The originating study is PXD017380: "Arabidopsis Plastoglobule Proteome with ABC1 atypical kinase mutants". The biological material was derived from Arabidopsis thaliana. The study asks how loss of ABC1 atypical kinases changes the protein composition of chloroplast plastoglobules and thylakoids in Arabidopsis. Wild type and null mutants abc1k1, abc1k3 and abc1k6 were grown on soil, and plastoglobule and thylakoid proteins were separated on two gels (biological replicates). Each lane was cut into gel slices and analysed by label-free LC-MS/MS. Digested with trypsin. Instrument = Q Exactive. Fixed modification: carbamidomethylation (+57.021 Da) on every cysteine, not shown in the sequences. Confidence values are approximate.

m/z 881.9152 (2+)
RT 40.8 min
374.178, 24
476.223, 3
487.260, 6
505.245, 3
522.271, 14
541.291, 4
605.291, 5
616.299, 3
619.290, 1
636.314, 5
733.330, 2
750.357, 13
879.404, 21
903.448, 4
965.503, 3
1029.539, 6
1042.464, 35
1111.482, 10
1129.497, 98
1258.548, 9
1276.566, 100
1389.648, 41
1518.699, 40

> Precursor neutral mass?
It is 1761.816 Da, since (m/z − 1.00728) × 2 gives that value.

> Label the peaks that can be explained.
- 522.27: y4
- 636.31: y5 +N
- 750.36: y6 +N
- 879.40: y7 +E
- 1042.46: y8 +Y
- 1129.50: y9 +S
- 1276.57: y10 +F
- 1389.65: y11 +L
- 1518.70: y12 +E
- 374.18: b3 +MLE
- 487.26: b4 +L
- 505.25: y4-NH3
- 619.29: y5-NH3
- 733.33: y6-NH3
- 1111.48: y9-H2O
- 1258.55: y10-H2O

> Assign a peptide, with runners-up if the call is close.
{"MLELFSYENNPYSR": 0.99}

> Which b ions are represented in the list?
b3 and b4.

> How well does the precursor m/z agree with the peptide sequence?
Using the theoretical m/z of 881.9089, one obtains an error of +7.2 ppm.

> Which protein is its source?
(thale cress) hypothetical protein (AT9943_LOCUS15162, A0A7G2EYL9), residues 892 to 905; number of other genes with the same peptide: 5.

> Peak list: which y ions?
y4, y5, y6, y7, y8, y9, y10, y11 and y12.